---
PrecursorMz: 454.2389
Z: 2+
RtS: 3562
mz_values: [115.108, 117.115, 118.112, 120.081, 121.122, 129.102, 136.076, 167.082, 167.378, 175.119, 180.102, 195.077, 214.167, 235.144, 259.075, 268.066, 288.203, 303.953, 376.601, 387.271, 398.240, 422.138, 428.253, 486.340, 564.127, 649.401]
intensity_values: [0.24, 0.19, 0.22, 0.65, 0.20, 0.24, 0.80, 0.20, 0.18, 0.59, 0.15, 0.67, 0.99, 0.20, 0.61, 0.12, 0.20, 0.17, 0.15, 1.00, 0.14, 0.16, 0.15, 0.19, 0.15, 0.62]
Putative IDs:
#1 (pyro)-QM(ox)YVVLR: 0.99
Modified residues: cyclisation to pyroglutamate on the N-terminus and oxidation on M2
Molecular formula: C41H66N10O11S
Monoisotopic mass: 906.4633 Da
Mass error: -0.1 ppm
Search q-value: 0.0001
Protein: Rho GTPase-activating protein 21 (Arhgap21, Q6DFV3)
Taxon: Mus musculus
Measured neutral mass: 906.463 Da
Ions assigned: 136.08 Y immonium; 175.12 y1+; 195.08 b2-CH4SO+; 259.08 b2+; 288.20 y2+; 387.27 y3+; 422.14 b3+; 486.34 y4+; 649.40 y5+

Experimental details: Material from Mus musculus was analysed. Sample details: strain: mHippoE-2; material: hippocampal cell line lysate; extract: RNA pulldown, streptavidin-agarose, biotin elution. For digestion, trypsin was used. The data come from Q Exactive HF.